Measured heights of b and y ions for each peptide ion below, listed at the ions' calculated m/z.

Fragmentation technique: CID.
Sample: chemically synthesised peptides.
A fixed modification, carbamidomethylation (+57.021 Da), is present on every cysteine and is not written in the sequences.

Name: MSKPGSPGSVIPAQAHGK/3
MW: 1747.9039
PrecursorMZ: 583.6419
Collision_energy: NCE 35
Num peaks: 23
341.193 2 y3
347.175 4 b3
354.693 29 y7++
411.235 9 y8++
412.230 2 y4
460.769 3 y9++
464.731 9 b10++
504.285 1 y10++
521.273 12 b11++
540.289 3 y5
569.800 1 b12++
588.281 3 b6
611.326 4 y6
701.875 33 y15++
708.379 100 y7
765.923 2 y16++
773.396 5 b16++
801.906 1 b17++
809.439 4 y17++
821.463 8 y8
829.387 2 b9
928.456 16 b10
1041.540 12 b11

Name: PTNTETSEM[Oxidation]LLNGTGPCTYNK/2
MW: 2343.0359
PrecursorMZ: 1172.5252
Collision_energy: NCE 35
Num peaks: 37
414.198 2 b4
525.267 12 y4
543.241 15 b5
556.245 2 y10++
612.788 3 y11++
644.289 6 b6
685.297 5 y5
731.321 1 b7
742.847 2 y13++
782.350 36 y6
807.369 4 y14++
839.372 87 y7
850.885 5 y15++
860.363 8 b8
901.408 4 y16++
940.419 21 y8
965.930 4 y17++
997.441 93 y9
1007.399 8 b9
1016.454 5 y18++
1073.475 3 y19++
1111.484 100 y10
1120.483 28 b10
1123.999 10 y20++
1224.568 48 y11
1233.567 19 b11
1337.652 35 y12
1347.610 36 b12
1404.631 6 b13
1484.687 18 y13
1505.679 20 b14
1613.730 16 y14
1659.753 5 b16
1700.762 25 y15
1801.810 27 y16
1819.784 7 b17
1930.852 8 y17

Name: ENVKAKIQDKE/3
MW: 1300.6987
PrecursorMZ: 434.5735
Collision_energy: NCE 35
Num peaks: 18
148.060 27 y1
244.093 7 b2
276.155 13 y2
316.666 33 y5++
343.161 7 b3
380.714 20 y6++
391.182 47 y3
392.240 73 b7++
416.232 40 y7++
456.269 7 b8++
471.256 13 b4
480.280 67 y8++
513.783 40 b9++
519.241 20 y4
529.814 40 y9++
577.830 100 b10++
586.835 67 y10++
632.325 7 y5

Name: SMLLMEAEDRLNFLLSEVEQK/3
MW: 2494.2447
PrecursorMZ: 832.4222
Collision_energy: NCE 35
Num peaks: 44
275.171 4 y2
332.164 8 b3
404.214 14 y3
416.724 1 y7++
445.248 9 b4
473.266 2 y8++
503.282 17 y4
546.800 2 y9++
576.288 5 b5
588.773 9 b10++
603.822 3 y10++
632.325 22 y5
645.315 10 b11++
660.364 3 y11++
702.336 34 b12++
705.331 7 b6
719.357 90 y6
738.414 7 y12++
776.368 100 b7
795.928 5 y13++
860.449 12 y14++
888.955 58 b15++
895.968 27 y15++
905.411 4 b8
932.471 23 b16++
945.525 34 y8
960.489 33 y16++
996.992 16 b17++
1020.438 4 b9
1026.009 62 y17++
1046.526 44 b18++
1082.551 32 y18++
1092.594 18 y9
1111.048 17 b19++
1139.093 29 y19++
1175.077 29 b20++
1176.539 27 b10
1206.636 12 y10
1289.623 9 b11
1319.721 2 y11
1403.666 9 b12
1550.734 4 b13
1663.818 3 b14
1776.902 1 b15

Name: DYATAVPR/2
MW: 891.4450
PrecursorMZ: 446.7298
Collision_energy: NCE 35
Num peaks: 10
272.172 44 y2
279.098 67 b2
307.685 3 y6++
350.135 53 b3
371.240 50 y3
442.277 42 y4
522.219 31 b5
543.325 75 y5
614.362 100 y6
621.288 33 b6

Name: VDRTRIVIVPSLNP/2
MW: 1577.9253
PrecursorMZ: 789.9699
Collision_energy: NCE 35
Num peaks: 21
371.204 2 b3
420.756 1 b7++
430.230 2 y4
477.298 3 b8++
527.282 16 y5
554.348 2 y10++
604.872 1 y11++
618.875 8 b11++
626.351 6 y6
628.353 2 b5
675.417 16 b12++
682.922 66 y12++
732.438 100 b13++
740.436 1 y13++
741.437 94 b6
838.503 2 y8
840.505 1 b7
953.589 4 b8
1052.657 10 b9
1208.736 3 y11
1349.826 2 b12

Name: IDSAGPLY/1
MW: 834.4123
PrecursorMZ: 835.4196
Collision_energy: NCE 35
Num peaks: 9
295.165 4 y2
392.218 58 y3
444.209 2 b5
449.239 51 y4
520.277 18 y5
541.262 15 b6
607.309 36 y6
654.346 100 b7
722.336 5 y7

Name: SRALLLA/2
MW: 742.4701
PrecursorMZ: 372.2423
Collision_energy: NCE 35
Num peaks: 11
203.139 15 y2
244.140 1 b2
315.178 1 b3
316.223 5 y3
327.719 100 b6++
328.726 1 y6++
428.262 8 b4
429.307 2 y4
500.344 2 y5
541.346 34 b5
654.430 57 b6

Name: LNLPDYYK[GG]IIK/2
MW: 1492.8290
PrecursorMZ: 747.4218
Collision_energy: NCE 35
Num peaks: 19
228.134 15 b2
260.197 1 y2
341.218 13 b3
373.281 2 y3
553.298 2 b5
577.316 49 y8++
615.419 4 y4
633.858 64 y9++
690.880 9 y10++
716.361 4 b6
778.482 5 y5
879.425 2 b7
941.545 6 y6
1056.572 5 y7
1121.563 2 b8
1153.625 100 y8
1234.647 3 b9
1266.709 6 y9
1347.731 5 b10

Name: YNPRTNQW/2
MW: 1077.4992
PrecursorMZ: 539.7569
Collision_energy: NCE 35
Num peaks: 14
205.097 11 y1
278.114 42 b2
316.661 2 b5++
333.156 3 y2
401.204 7 y6++
437.712 10 b7++
447.199 2 y3
458.225 4 y7++
531.267 37 b4
632.315 2 b5
704.347 1 y5
746.358 4 b6
801.400 100 y6
874.417 23 b7